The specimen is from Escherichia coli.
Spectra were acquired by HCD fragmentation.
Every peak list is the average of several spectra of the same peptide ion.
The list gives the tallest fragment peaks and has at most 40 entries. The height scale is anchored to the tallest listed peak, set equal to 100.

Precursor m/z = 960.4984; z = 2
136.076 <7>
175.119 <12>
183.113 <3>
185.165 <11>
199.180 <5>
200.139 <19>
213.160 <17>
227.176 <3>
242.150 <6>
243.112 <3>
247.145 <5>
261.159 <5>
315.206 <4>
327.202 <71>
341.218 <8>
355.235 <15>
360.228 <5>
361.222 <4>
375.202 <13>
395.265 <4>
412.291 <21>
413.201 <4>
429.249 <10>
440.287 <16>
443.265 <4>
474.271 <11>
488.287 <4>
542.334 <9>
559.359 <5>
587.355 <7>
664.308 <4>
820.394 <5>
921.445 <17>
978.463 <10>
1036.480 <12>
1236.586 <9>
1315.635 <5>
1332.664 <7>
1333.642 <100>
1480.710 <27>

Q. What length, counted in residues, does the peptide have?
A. It contains 18 residues.

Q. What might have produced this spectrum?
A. VLNIFPSIDTGVC(cm)AASVR, 99%

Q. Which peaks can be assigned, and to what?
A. y13+ 1333.642; b3+ 327.202; y14+ 1480.710; a4+ 412.291; y9+ 921.445; b2+ 213.160; b4+ 440.287; NIF internal 375.202; y10+ 1036.480; y1+ 175.119; a2+ 185.165; y12+ 1236.586; LNI internal 341.218; b5+ 587.355; a5+ 559.359; y13-H2O+ 1315.635; y8+ 820.394; IF internal 261.159; LNIF internal 488.287; y6+ 664.308; PSID internal 413.201; y3+ 361.222

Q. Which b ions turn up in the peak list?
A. b2, b3, b4 and b5.

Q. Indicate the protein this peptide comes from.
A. Thiol peroxidase (tpx, P0A862), residues 49 to 66.

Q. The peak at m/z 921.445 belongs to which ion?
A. The peak at m/z 921.445 is assigned to y9+, which represents the last 9 residues (TGVCAASVR), charge 1+.

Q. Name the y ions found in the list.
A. y1, y3, y6, y8, y9, y10, y12, y13 and y14.